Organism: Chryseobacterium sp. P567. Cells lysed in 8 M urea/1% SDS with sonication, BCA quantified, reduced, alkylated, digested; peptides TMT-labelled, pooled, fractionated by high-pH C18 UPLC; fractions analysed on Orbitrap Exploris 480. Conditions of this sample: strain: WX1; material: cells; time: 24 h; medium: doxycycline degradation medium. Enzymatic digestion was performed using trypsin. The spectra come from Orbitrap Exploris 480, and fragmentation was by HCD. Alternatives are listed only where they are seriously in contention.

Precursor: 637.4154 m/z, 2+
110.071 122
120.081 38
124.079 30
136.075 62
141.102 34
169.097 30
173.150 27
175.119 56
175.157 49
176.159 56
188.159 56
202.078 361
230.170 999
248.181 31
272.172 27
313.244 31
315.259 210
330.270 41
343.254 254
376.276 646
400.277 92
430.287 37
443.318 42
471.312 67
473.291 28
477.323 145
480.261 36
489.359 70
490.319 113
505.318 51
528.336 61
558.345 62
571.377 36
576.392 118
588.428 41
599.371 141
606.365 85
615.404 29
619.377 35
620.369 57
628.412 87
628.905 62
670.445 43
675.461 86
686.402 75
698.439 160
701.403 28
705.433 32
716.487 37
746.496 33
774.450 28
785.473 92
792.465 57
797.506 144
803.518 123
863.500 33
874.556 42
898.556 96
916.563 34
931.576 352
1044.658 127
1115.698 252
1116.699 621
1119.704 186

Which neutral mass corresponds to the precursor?
1272.816 Da. Working: subtract the proton mass 1.00728 from the m/z, then multiply by 2.

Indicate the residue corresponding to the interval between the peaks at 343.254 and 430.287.
The interval measures 87.033 and matches serine (S), residue mass 87.032.

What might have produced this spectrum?
(tmt)-LSQQVIK(tmt) - strong

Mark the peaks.
230.170,whole tag
315.259,a1
343.254,b1
376.276,y1
430.287,b2
489.359,y2
558.345,b3
588.428,y3
628.412,prec-H2O 2+
628.905,prec-NH3 2+
686.402,b4
716.487,y4
785.473,b5
898.556,b6
931.576,y6

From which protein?
Valine--tRNA ligase (valS, A0A1N7QT13, Chryseobacterium gambrini), residues 149 to 155; number of other genes with the same peptide: 1.

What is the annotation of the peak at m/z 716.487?
m/z 716.487 = y4; the last 4 residues (QVIK), charge 1+.